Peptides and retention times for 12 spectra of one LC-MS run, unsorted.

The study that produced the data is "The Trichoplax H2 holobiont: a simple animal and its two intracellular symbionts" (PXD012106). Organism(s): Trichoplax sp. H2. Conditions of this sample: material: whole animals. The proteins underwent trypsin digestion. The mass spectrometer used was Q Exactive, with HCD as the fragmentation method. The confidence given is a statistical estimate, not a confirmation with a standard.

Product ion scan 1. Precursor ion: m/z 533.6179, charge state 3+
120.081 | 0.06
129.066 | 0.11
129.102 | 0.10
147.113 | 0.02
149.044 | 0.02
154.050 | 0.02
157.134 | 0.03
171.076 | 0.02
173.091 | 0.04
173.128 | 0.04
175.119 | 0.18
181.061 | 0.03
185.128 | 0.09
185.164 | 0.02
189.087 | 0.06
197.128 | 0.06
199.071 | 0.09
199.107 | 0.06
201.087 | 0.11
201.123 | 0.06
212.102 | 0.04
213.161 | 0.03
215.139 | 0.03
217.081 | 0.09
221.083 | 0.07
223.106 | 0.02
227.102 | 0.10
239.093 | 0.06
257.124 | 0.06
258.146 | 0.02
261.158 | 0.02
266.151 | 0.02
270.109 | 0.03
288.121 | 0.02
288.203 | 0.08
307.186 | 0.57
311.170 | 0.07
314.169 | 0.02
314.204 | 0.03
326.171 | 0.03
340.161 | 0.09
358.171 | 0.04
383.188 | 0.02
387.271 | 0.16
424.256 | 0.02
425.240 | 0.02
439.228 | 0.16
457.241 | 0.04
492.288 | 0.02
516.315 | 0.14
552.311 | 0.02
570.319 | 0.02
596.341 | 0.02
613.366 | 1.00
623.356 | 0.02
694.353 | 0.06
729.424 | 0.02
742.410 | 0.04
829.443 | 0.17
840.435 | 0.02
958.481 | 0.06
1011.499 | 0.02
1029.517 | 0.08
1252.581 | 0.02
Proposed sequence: GAQTVIAESEPEVLR - 99%
Fragment matches:
120.081 | 0.06 (?)
129.066 | 0.11 (b2)
129.102 | 0.10 (?)
147.113 | 0.02 (?)
149.044 | 0.02 (?)
154.050 | 0.02 (?)
157.134 | 0.03 (internal-IA-CO)
171.076 | 0.02 (?)
173.091 | 0.04 (internal-AE-CO)
173.128 | 0.04 (internal-TV-CO)
175.119 | 0.18 (y1)
181.061 | 0.03 (?)
185.128 | 0.09 (internal-IA)
185.164 | 0.02 (internal-VI-CO)
189.087 | 0.06 (internal-ES-CO)
197.128 | 0.06 (?)
199.071 | 0.09 (internal-ES-H2O)
199.107 | 0.06 (internal-EP-CO)
201.087 | 0.11 (internal-AE)
201.123 | 0.06 (internal-TV)
212.102 | 0.04 (?)
213.161 | 0.03 (internal-VI)
215.139 | 0.03 (?)
217.081 | 0.09 (internal-ES)
221.083 | 0.07 (?)
223.106 | 0.02 (?)
227.102 | 0.10 (internal-EP)
239.093 | 0.06 (?)
257.124 | 0.06 (b3)
258.146 | 0.02 (?)
261.158 | 0.02 (?)
266.151 | 0.02 (?)
270.109 | 0.03 (internal-AES-H2O)
288.121 | 0.02 (internal-AES)
288.203 | 0.08 (y2)
307.186 | 0.57 (y5++)
311.170 | 0.07 (?)
314.169 | 0.02 (internal-IAE)
314.204 | 0.03 (internal-TVI)
326.171 | 0.03 (internal-PEV)
340.161 | 0.09 (b4-H2O)
358.171 | 0.04 (b4)
383.188 | 0.02 (?)
387.271 | 0.16 (y3)
424.256 | 0.02 (?)
425.240 | 0.02 (?)
439.228 | 0.16 (b5-H2O)
457.241 | 0.04 (b5)
492.288 | 0.02 (?)
516.315 | 0.14 (y4)
552.311 | 0.02 (b6-H2O)
570.319 | 0.02 (b6)
596.341 | 0.02 (y5-NH3)
613.366 | 1.00 (y5)
623.356 | 0.02 (b7-H2O)
694.353 | 0.06 (?)
729.424 | 0.02 (?)
742.410 | 0.04 (y6)
829.443 | 0.17 (y7)
840.435 | 0.02 (?)
958.481 | 0.06 (y8)
1011.499 | 0.02 (y9-H2O)
1029.517 | 0.08 (y9)
1252.581 | 0.02 (?)
Retention time: 329.4 min

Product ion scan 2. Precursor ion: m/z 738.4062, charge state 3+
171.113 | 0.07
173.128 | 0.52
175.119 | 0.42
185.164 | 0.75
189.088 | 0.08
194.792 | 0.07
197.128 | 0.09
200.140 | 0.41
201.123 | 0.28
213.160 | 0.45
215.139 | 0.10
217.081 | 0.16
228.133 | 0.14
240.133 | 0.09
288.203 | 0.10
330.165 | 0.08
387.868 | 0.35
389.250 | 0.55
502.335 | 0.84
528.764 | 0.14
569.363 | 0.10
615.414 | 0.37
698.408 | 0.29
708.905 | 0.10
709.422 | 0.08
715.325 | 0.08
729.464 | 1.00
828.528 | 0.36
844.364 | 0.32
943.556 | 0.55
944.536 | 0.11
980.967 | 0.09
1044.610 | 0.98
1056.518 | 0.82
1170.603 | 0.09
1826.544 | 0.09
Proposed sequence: VIEKVEDQDITDVNIITIR - 99%
Fragment matches:
171.113 | 0.07 (?)
173.128 | 0.52 (?)
175.119 | 0.42 (y1)
185.164 | 0.75 (a2)
189.088 | 0.08 (internal-TD-CO)
194.792 | 0.07 (?)
197.128 | 0.09 (internal-IT-H2O)
200.140 | 0.41 (internal-NI-CO)
201.123 | 0.28 (?)
213.160 | 0.45 (b2)
215.139 | 0.10 (internal-IT)
217.081 | 0.16 (internal-TD)
228.133 | 0.14 (internal-NI)
240.133 | 0.09 (?)
288.203 | 0.10 (y2)
330.165 | 0.08 (internal-DIT)
387.868 | 0.35 (?)
389.250 | 0.55 (y3)
502.335 | 0.84 (y4)
528.764 | 0.14 (b9++)
569.363 | 0.10 (b5)
615.414 | 0.37 (y5)
698.408 | 0.29 (b6)
708.905 | 0.10 (?)
709.422 | 0.08 (?)
715.325 | 0.08 (?)
729.464 | 1.00 (y6)
828.528 | 0.36 (y7)
844.364 | 0.32 (?)
943.556 | 0.55 (y8)
944.536 | 0.11 (?)
980.967 | 0.09 (?)
1044.610 | 0.98 (y9)
1056.518 | 0.82 (b9)
1170.603 | 0.09 (?)
1826.544 | 0.09 (?)
Retention time: 379.2 min

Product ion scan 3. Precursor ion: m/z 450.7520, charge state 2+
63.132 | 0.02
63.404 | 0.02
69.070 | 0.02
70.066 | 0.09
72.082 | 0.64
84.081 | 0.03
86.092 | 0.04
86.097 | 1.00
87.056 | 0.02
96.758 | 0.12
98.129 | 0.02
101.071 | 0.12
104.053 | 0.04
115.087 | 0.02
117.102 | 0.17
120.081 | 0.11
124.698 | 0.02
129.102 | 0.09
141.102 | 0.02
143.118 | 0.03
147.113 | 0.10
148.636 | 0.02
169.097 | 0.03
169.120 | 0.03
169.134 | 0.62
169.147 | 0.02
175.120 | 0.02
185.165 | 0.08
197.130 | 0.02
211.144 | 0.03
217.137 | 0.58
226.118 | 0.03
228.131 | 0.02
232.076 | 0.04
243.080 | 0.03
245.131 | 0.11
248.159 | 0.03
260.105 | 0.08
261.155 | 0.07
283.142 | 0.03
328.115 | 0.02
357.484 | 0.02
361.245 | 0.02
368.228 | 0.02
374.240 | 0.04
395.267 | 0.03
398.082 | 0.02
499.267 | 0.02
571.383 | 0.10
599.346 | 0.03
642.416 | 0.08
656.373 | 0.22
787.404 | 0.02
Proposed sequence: IMGPQLNK - 99%
Fragment matches:
63.132 | 0.02 (?)
63.404 | 0.02 (?)
69.070 | 0.02 (?)
70.066 | 0.09 (immonium P)
72.082 | 0.64 (?)
84.081 | 0.03 (immonium K-NH3)
86.092 | 0.04 (?)
86.097 | 1.00 (immonium L/I)
87.056 | 0.02 (immonium N)
96.758 | 0.12 (?)
98.129 | 0.02 (?)
101.071 | 0.12 (immonium Q)
104.053 | 0.04 (immonium M)
115.087 | 0.02 (?)
117.102 | 0.17 (?)
120.081 | 0.11 (?)
124.698 | 0.02 (?)
129.102 | 0.09 (y1-H2O)
141.102 | 0.02 (?)
143.118 | 0.03 (?)
147.113 | 0.10 (y1)
148.636 | 0.02 (?)
169.097 | 0.03 (?)
169.120 | 0.03 (?)
169.134 | 0.62 (?)
169.147 | 0.02 (?)
175.120 | 0.02 (?)
185.165 | 0.08 (?)
197.130 | 0.02 (?)
211.144 | 0.03 (?)
217.137 | 0.58 (a2)
226.118 | 0.03 (internal-PQ)
228.131 | 0.02 (?)
232.076 | 0.04 (?)
243.080 | 0.03 (?)
245.131 | 0.11 (b2)
248.159 | 0.03 (?)
260.105 | 0.08 (?)
261.155 | 0.07 (y2)
283.142 | 0.03 (internal-GPQ)
328.115 | 0.02 (?)
357.484 | 0.02 (?)
361.245 | 0.02 (?)
368.228 | 0.02 (?)
374.240 | 0.04 (y3)
395.267 | 0.03 (?)
398.082 | 0.02 (?)
499.267 | 0.02 (?)
571.383 | 0.10 (?)
599.346 | 0.03 (y5)
642.416 | 0.08 (?)
656.373 | 0.22 (y6)
787.404 | 0.02 (y7)
Retention time: 278.8 min

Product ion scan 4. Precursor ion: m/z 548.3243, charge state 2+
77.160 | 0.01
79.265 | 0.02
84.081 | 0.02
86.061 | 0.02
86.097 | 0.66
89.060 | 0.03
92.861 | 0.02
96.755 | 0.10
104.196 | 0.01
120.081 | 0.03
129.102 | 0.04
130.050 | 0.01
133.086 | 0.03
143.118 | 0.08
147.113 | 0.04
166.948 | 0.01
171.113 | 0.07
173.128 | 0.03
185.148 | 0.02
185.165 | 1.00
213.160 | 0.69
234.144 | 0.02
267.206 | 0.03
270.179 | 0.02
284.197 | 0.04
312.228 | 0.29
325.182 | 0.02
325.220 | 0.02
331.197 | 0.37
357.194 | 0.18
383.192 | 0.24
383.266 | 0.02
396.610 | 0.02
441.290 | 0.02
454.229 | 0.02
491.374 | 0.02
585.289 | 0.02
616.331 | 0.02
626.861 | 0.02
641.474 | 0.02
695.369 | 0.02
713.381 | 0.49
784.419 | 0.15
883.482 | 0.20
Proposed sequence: VIVAPGIDPSK - 99%
Fragment matches:
77.160 | 0.01 (?)
79.265 | 0.02 (?)
84.081 | 0.02 (immonium K-NH3)
86.061 | 0.02 (?)
86.097 | 0.66 (immonium L/I)
89.060 | 0.03 (?)
92.861 | 0.02 (?)
96.755 | 0.10 (?)
104.196 | 0.01 (?)
120.081 | 0.03 (?)
129.102 | 0.04 (y1-H2O)
130.050 | 0.01 (?)
133.086 | 0.03 (?)
143.118 | 0.08 (internal-VA-CO)
147.113 | 0.04 (y1)
166.948 | 0.01 (?)
171.113 | 0.07 (internal-VA)
173.128 | 0.03 (?)
185.148 | 0.02 (?)
185.165 | 1.00 (a2)
213.160 | 0.69 (b2)
234.144 | 0.02 (y2)
267.206 | 0.03 (?)
270.179 | 0.02 (?)
284.197 | 0.04 (internal-IVA)
312.228 | 0.29 (b3)
325.182 | 0.02 (?)
325.220 | 0.02 (?)
331.197 | 0.37 (y3)
357.194 | 0.18 (y7++)
383.192 | 0.24 (internal-PGID)
383.266 | 0.02 (b4)
396.610 | 0.02 (?)
441.290 | 0.02 (?)
454.229 | 0.02 (?)
491.374 | 0.02 (?)
585.289 | 0.02 (?)
616.331 | 0.02 (y6)
626.861 | 0.02 (?)
641.474 | 0.02 (?)
695.369 | 0.02 (y7-H2O)
713.381 | 0.49 (y7)
784.419 | 0.15 (y8)
883.482 | 0.20 (y9)
Retention time: 302.3 min

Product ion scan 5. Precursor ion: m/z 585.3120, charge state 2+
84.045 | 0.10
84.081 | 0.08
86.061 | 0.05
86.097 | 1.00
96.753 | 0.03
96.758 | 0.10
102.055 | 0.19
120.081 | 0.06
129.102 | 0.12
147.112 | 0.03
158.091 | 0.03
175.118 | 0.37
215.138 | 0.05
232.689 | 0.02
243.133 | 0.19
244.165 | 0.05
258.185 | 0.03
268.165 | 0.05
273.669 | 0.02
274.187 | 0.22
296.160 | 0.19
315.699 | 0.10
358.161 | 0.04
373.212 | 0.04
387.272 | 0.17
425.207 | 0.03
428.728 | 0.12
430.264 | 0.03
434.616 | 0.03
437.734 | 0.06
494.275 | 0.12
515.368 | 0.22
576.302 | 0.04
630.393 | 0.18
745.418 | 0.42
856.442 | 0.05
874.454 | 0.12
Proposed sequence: [Gln->pyro-Glu]-QALEDDKLVR - 99%
Fragment matches:
84.045 | 0.10 (a1)
84.081 | 0.08 (immonium K-NH3)
86.061 | 0.05 (?)
86.097 | 1.00 (immonium L/I)
96.753 | 0.03 (?)
96.758 | 0.10 (?)
102.055 | 0.19 (immonium E)
120.081 | 0.06 (?)
129.102 | 0.12 (?)
147.112 | 0.03 (?)
158.091 | 0.03 (y1-NH3)
175.118 | 0.37 (y1)
215.138 | 0.05 (internal-LE-CO)
232.689 | 0.02 (?)
243.133 | 0.19 (internal-LE)
244.165 | 0.05 (?)
258.185 | 0.03 (?)
268.165 | 0.05 (a3)
273.669 | 0.02 (?)
274.187 | 0.22 (y2)
296.160 | 0.19 (b3)
315.699 | 0.10 (y5++)
358.161 | 0.04 (internal-LED)
373.212 | 0.04 (y6++)
387.272 | 0.17 (y3)
425.207 | 0.03 (b4)
428.728 | 0.12 (y7-H2O++)
430.264 | 0.03 (?)
434.616 | 0.03 (?)
437.734 | 0.06 (y7++)
494.275 | 0.12 (y8++)
515.368 | 0.22 (y4)
576.302 | 0.04 (parent-H2O++)
630.393 | 0.18 (y5)
745.418 | 0.42 (y6)
856.442 | 0.05 (y7-H2O)
874.454 | 0.12 (y7)
Retention time: 303.8 min

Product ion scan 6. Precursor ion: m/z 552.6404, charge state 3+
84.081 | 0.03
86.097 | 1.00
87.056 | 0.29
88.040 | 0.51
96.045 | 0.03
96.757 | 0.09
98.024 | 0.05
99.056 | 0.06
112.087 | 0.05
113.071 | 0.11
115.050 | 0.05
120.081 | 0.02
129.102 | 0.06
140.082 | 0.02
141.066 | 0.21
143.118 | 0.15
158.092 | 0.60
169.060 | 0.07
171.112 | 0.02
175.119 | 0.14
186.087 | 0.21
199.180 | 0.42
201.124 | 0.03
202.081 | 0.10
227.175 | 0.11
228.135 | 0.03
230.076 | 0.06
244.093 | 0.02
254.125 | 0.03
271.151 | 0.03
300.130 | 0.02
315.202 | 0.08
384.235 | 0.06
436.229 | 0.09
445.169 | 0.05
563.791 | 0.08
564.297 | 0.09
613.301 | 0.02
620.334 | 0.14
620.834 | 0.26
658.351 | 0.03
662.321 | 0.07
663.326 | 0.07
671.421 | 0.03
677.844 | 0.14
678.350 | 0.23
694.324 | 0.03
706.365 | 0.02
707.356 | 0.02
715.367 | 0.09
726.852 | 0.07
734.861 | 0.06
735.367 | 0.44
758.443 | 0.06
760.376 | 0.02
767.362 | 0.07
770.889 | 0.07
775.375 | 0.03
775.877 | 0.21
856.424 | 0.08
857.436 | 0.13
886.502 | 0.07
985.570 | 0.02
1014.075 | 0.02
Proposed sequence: IINSNEVQSSIRPAK - 99%
Fragment matches:
84.081 | 0.03 (immonium K-NH3)
86.097 | 1.00 (immonium L/I)
87.056 | 0.29 (immonium N)
88.040 | 0.51 (?)
96.045 | 0.03 (?)
96.757 | 0.09 (?)
98.024 | 0.05 (?)
99.056 | 0.06 (?)
112.087 | 0.05 (immonium R-NH3)
113.071 | 0.11 (?)
115.050 | 0.05 (?)
120.081 | 0.02 (?)
129.102 | 0.06 (y1-H2O)
140.082 | 0.02 (?)
141.066 | 0.21 (?)
143.118 | 0.15 (?)
158.092 | 0.60 (?)
169.060 | 0.07 (?)
171.112 | 0.02 (?)
175.119 | 0.14 (?)
186.087 | 0.21 (?)
199.180 | 0.42 (a2)
201.124 | 0.03 (y2-NH3)
202.081 | 0.10 (?)
227.175 | 0.11 (b2)
228.135 | 0.03 (?)
230.076 | 0.06 (?)
244.093 | 0.02 (?)
254.125 | 0.03 (?)
271.151 | 0.03 (?)
300.130 | 0.02 (?)
315.202 | 0.08 (y3)
384.235 | 0.06 (?)
436.229 | 0.09 (?)
445.169 | 0.05 (internal-NSNE)
563.791 | 0.08 (?)
564.297 | 0.09 (?)
613.301 | 0.02 (?)
620.334 | 0.14 (?)
620.834 | 0.26 (?)
658.351 | 0.03 (y12++)
662.321 | 0.07 (?)
663.326 | 0.07 (?)
671.421 | 0.03 (y6)
677.844 | 0.14 (?)
678.350 | 0.23 (?)
694.324 | 0.03 (?)
706.365 | 0.02 (y13-H2O++)
707.356 | 0.02 (?)
715.367 | 0.09 (y13++)
726.852 | 0.07 (?)
734.861 | 0.06 (?)
735.367 | 0.44 (?)
758.443 | 0.06 (y7)
760.376 | 0.02 (?)
767.362 | 0.07 (?)
770.889 | 0.07 (?)
775.375 | 0.03 (?)
775.877 | 0.21 (?)
856.424 | 0.08 (?)
857.436 | 0.13 (?)
886.502 | 0.07 (y8)
985.570 | 0.02 (y9)
1014.075 | 0.02 (?)
Probably co-isolated: NANDINRPPPEFNR, charge 3, m/z 551.94; its peaks: y1 = 175.119 | b2 = 186.087 | b3 = 300.130 | y3 = 436.229 | y5 = 662.321 | y7 = 856.424
Retention time: 322.6 min

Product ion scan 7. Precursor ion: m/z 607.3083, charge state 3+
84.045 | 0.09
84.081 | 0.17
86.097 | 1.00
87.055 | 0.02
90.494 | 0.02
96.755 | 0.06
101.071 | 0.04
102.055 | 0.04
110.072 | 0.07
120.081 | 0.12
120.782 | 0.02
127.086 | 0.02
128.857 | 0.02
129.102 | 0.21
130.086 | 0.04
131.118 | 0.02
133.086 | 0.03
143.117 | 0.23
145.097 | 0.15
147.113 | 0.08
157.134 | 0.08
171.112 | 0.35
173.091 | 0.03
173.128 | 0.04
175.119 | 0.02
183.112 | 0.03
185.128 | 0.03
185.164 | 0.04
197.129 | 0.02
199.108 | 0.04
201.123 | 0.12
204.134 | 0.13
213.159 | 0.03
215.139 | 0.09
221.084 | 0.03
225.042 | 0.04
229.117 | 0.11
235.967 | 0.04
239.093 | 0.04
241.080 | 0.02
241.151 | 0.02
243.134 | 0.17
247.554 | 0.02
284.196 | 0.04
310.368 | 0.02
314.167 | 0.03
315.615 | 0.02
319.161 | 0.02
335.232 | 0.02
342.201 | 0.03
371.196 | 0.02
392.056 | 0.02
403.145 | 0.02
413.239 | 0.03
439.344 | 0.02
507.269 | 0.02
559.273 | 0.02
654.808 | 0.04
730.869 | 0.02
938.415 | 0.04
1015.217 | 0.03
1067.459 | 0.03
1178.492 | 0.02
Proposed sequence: VAIEVIQEFDNDKDGK - 99%
Fragment matches:
84.045 | 0.09 (immonium E-H2O)
84.081 | 0.17 (immonium K-NH3)
86.097 | 1.00 (immonium L/I)
87.055 | 0.02 (immonium N)
90.494 | 0.02 (?)
96.755 | 0.06 (?)
101.071 | 0.04 (immonium Q)
102.055 | 0.04 (immonium E)
110.072 | 0.07 (?)
120.081 | 0.12 (immonium F)
120.782 | 0.02 (?)
127.086 | 0.02 (?)
128.857 | 0.02 (?)
129.102 | 0.21 (y1-H2O)
130.086 | 0.04 (y1-NH3)
131.118 | 0.02 (?)
133.086 | 0.03 (?)
143.117 | 0.23 (a2)
145.097 | 0.15 (?)
147.113 | 0.08 (y1)
157.134 | 0.08 (internal-AI-CO)
171.112 | 0.35 (b2)
173.091 | 0.03 (?)
173.128 | 0.04 (?)
175.119 | 0.02 (?)
183.112 | 0.03 (?)
185.128 | 0.03 (internal-AI)
185.164 | 0.04 (internal-VI-CO)
197.129 | 0.02 (?)
199.108 | 0.04 (?)
201.123 | 0.12 (internal-EV-CO)
204.134 | 0.13 (y2)
213.159 | 0.03 (internal-VI)
215.139 | 0.09 (internal-IE-CO)
221.084 | 0.03 (?)
225.042 | 0.04 (?)
229.117 | 0.11 (internal-EV)
235.967 | 0.04 (?)
239.093 | 0.04 (?)
241.080 | 0.02 (?)
241.151 | 0.02 (?)
243.134 | 0.17 (internal-IE)
247.554 | 0.02 (?)
284.196 | 0.04 (b3)
310.368 | 0.02 (?)
314.167 | 0.03 (?)
315.615 | 0.02 (?)
319.161 | 0.02 (y3)
335.232 | 0.02 (?)
342.201 | 0.03 (internal-IEV)
371.196 | 0.02 (?)
392.056 | 0.02 (?)
403.145 | 0.02 (?)
413.239 | 0.03 (b4)
439.344 | 0.02 (?)
507.269 | 0.02 (?)
559.273 | 0.02 (?)
654.808 | 0.04 (y11++)
730.869 | 0.02 (?)
938.415 | 0.04 (y8)
1015.217 | 0.03 (?)
1067.459 | 0.03 (y9)
1178.492 | 0.02 (y10-NH3)
Retention time: 371.4 min

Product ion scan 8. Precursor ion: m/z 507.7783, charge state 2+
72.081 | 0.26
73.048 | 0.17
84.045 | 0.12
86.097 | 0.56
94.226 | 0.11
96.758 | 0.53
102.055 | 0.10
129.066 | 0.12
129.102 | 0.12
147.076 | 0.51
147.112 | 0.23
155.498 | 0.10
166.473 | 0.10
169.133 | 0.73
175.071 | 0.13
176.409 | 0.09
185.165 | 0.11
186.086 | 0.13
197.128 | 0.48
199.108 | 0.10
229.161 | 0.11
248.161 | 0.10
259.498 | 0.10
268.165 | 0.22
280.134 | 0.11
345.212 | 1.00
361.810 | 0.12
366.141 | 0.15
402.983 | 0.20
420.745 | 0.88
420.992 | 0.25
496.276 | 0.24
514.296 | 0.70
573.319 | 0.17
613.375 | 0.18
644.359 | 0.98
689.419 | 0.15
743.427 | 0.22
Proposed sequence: SSPVALDPTK - 99%
Fragment matches:
72.081 | 0.26 (immonium V)
73.048 | 0.17 (?)
84.045 | 0.12 (?)
86.097 | 0.56 (immonium L/I)
94.226 | 0.11 (?)
96.758 | 0.53 (?)
102.055 | 0.10 (?)
129.066 | 0.12 (?)
129.102 | 0.12 (y1-H2O)
147.076 | 0.51 (a2)
147.112 | 0.23 (y1)
155.498 | 0.10 (?)
166.473 | 0.10 (?)
169.133 | 0.73 (internal-PV-CO)
175.071 | 0.13 (b2)
176.409 | 0.09 (?)
185.165 | 0.11 (?)
186.086 | 0.13 (?)
197.128 | 0.48 (internal-PV)
199.108 | 0.10 (internal-PT)
229.161 | 0.11 (?)
248.161 | 0.10 (y2)
259.498 | 0.10 (?)
268.165 | 0.22 (internal-PVA)
280.134 | 0.11 (?)
345.212 | 1.00 (y3)
361.810 | 0.12 (?)
366.141 | 0.15 (?)
402.983 | 0.20 (?)
420.745 | 0.88 (y8++)
420.992 | 0.25 (?)
496.276 | 0.24 (internal-PVALD)
514.296 | 0.70 (?)
573.319 | 0.17 (y5)
613.375 | 0.18 (?)
644.359 | 0.98 (y6)
689.419 | 0.15 (?)
743.427 | 0.22 (y7)
Retention time: 255.6 min

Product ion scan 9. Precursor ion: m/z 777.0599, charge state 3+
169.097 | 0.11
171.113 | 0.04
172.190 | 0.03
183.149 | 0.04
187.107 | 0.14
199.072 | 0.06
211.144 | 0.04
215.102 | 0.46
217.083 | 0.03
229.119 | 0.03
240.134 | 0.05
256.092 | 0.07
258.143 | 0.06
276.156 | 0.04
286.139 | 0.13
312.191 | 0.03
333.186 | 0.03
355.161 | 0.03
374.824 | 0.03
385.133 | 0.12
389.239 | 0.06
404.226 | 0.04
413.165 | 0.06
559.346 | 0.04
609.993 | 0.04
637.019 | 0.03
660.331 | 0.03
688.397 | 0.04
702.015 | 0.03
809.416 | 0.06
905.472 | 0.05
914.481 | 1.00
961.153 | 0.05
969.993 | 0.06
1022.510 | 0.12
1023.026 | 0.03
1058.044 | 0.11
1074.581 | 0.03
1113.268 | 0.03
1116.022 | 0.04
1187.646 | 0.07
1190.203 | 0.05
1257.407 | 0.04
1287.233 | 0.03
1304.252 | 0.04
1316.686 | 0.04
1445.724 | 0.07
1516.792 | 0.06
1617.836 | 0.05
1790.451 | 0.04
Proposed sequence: VDASEPLTAEELEEKEGLLEK - 99%
Fragment matches:
169.097 | 0.11 (?)
171.113 | 0.04 (internal-GL)
172.190 | 0.03 (?)
183.149 | 0.04 (internal-PL-CO)
187.107 | 0.14 (a2)
199.072 | 0.06 (internal-SE-H2O)
211.144 | 0.04 (internal-PL)
215.102 | 0.46 (b2)
217.083 | 0.03 (internal-SE)
229.119 | 0.03 (?)
240.134 | 0.05 (?)
256.092 | 0.07 (?)
258.143 | 0.06 (a3)
276.156 | 0.04 (y2)
286.139 | 0.13 (b3)
312.191 | 0.03 (internal-PLT)
333.186 | 0.03 (?)
355.161 | 0.03 (b4-H2O)
374.824 | 0.03 (?)
385.133 | 0.12 (?)
389.239 | 0.06 (y3)
404.226 | 0.04 (?)
413.165 | 0.06 (?)
559.346 | 0.04 (y5)
609.993 | 0.04 (?)
637.019 | 0.03 (?)
660.331 | 0.03 (?)
688.397 | 0.04 (y6)
702.015 | 0.03 (?)
809.416 | 0.06 (y14++)
905.472 | 0.05 (y16-H2O++)
914.481 | 1.00 (y16++)
961.153 | 0.05 (?)
969.993 | 0.06 (y17-H2O++)
1022.510 | 0.12 (y18++)
1023.026 | 0.03 (?)
1058.044 | 0.11 (y19++)
1074.581 | 0.03 (y9)
1113.268 | 0.03 (?)
1116.022 | 0.04 (?)
1187.646 | 0.07 (y10)
1190.203 | 0.05 (?)
1257.407 | 0.04 (?)
1287.233 | 0.03 (?)
1304.252 | 0.04 (?)
1316.686 | 0.04 (y11)
1445.724 | 0.07 (y12)
1516.792 | 0.06 (y13)
1617.836 | 0.05 (y14)
1790.451 | 0.04 (?)
Retention time: 365.2 min

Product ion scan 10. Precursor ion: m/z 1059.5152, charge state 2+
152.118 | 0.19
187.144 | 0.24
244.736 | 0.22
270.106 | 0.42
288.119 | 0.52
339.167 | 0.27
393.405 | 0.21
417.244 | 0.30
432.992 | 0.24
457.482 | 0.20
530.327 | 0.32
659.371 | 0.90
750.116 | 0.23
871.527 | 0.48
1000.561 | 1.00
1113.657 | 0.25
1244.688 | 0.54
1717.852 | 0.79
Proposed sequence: ADTIDDNEMLELVELEIR - 99%
Fragment matches:
152.118 | 0.19 (?)
187.144 | 0.24 (?)
244.736 | 0.22 (?)
270.106 | 0.42 (b3-H2O)
288.119 | 0.52 (b3)
339.167 | 0.27 (?)
393.405 | 0.21 (?)
417.244 | 0.30 (y3)
432.992 | 0.24 (?)
457.482 | 0.20 (?)
530.327 | 0.32 (y4)
659.371 | 0.90 (y5)
750.116 | 0.23 (?)
871.527 | 0.48 (y7)
1000.561 | 1.00 (y8)
1113.657 | 0.25 (y9)
1244.688 | 0.54 (y10)
1717.852 | 0.79 (y14)
Retention time: 404.2 min

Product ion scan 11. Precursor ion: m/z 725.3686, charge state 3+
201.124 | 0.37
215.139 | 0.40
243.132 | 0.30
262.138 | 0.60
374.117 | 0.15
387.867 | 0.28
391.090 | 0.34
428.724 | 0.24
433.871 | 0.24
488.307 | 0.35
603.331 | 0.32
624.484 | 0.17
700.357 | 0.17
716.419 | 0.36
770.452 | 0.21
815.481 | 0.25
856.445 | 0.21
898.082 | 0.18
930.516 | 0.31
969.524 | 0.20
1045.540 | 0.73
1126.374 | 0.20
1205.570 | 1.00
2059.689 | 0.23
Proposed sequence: IEKELQDIC[Carbamidomethyl]DDVLDLLDK - 99%
Fragment matches:
201.124 | 0.37 (?)
215.139 | 0.40 (a2)
243.132 | 0.30 (b2)
262.138 | 0.60 (y2)
374.117 | 0.15 (?)
387.867 | 0.28 (?)
391.090 | 0.34 (internal-C[Carbamidomethyl]DD)
428.724 | 0.24 (b7++)
433.871 | 0.24 (?)
488.307 | 0.35 (y4)
603.331 | 0.32 (y5)
624.484 | 0.17 (?)
700.357 | 0.17 (?)
716.419 | 0.36 (y6)
770.452 | 0.21 (?)
815.481 | 0.25 (y7)
856.445 | 0.21 (b7)
898.082 | 0.18 (?)
930.516 | 0.31 (y8)
969.524 | 0.20 (b8)
1045.540 | 0.73 (y9)
1126.374 | 0.20 (?)
1205.570 | 1.00 (y10)
2059.689 | 0.23 (?)
Retention time: 404.0 min

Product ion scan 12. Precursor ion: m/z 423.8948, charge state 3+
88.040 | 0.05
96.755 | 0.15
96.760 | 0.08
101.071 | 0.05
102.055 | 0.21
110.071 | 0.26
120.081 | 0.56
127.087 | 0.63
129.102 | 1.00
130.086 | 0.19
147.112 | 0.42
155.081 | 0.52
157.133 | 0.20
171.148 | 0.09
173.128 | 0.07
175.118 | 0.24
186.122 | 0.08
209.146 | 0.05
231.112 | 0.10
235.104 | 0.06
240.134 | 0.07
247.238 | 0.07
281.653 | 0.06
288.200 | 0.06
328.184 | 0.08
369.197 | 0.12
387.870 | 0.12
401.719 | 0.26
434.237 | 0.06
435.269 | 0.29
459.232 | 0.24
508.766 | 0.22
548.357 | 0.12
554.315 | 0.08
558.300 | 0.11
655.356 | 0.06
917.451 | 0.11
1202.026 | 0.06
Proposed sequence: GPVVDFTGKHGR - 99%
Fragment matches:
88.040 | 0.05 (immonium D)
96.755 | 0.15 (?)
96.760 | 0.08 (?)
101.071 | 0.05 (?)
102.055 | 0.21 (?)
110.071 | 0.26 (immonium H)
120.081 | 0.56 (immonium F)
127.087 | 0.63 (a2)
129.102 | 1.00 (?)
130.086 | 0.19 (?)
147.112 | 0.42 (?)
155.081 | 0.52 (b2)
157.133 | 0.20 (?)
171.148 | 0.09 (?)
173.128 | 0.07 (?)
175.118 | 0.24 (y1)
186.122 | 0.08 (internal-GK)
209.146 | 0.05 (?)
231.112 | 0.10 (?)
235.104 | 0.06 (?)
240.134 | 0.07 (?)
247.238 | 0.07 (?)
281.653 | 0.06 (?)
288.200 | 0.06 (?)
328.184 | 0.08 (y6++)
369.197 | 0.12 (y3)
387.870 | 0.12 (?)
401.719 | 0.26 (y7++)
434.237 | 0.06 (internal-FTGK)
435.269 | 0.29 (?)
459.232 | 0.24 (y8++)
508.766 | 0.22 (y9++)
548.357 | 0.12 (?)
554.315 | 0.08 (y5)
558.300 | 0.11 (y10++)
655.356 | 0.06 (y6)
917.451 | 0.11 (y8)
1202.026 | 0.06 (?)
Retention time: 361.6 min